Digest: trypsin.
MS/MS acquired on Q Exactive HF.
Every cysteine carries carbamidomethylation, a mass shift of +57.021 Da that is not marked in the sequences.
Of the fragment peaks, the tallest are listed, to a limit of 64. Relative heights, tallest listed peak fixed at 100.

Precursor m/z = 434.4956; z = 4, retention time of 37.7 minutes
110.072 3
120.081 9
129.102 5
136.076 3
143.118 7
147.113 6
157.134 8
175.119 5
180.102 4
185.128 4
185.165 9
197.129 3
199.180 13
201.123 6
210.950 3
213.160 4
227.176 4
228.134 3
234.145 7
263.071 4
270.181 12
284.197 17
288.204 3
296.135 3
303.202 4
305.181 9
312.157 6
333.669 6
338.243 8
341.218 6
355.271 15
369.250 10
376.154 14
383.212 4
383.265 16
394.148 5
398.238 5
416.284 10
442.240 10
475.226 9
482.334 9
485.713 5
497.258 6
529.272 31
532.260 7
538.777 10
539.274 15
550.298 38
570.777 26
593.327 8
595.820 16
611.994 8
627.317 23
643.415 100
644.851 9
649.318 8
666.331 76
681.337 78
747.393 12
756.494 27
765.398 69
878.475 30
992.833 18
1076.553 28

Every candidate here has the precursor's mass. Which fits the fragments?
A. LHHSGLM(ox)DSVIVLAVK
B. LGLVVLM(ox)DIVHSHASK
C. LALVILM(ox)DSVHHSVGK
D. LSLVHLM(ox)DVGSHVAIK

Best fit: B
Series b and y, matched ions: 3 for A, 15 for B, 3 for C and 3 for D.

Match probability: 99%
Identified fragments: 147.113 [y1], 234.145 [y2], 305.181 [y3], 442.240 [y4], 529.272 [y5], 666.331 [y6], 333.669 [y6^2+], 765.398 [y7], 878.475 [y8], 497.258 [y9^2+], 570.777 [y10^2+], 627.317 [y11^2+], 284.197 [b3], 383.265 [b4], 482.334 [b5], 129.102 [y1-H2O], 747.393 [y7-H2O], 1076.553 [y10-CH4SO], 538.777 [y10-CH4SO^2+], 143.118 [a2], 355.271 [a4], 270.181 [internal GLV], 296.135 [internal SHA], 369.250 [internal GLVV], 376.154 [internal LM(ox)D], 110.072 [imm(H)]
Looks chimeric with: LLNLLGVK [z=2] - 227.176 [b2], 303.202 [y3], 341.218 [b3], 416.284 [y4], 643.415 [y6], 756.494 [y7]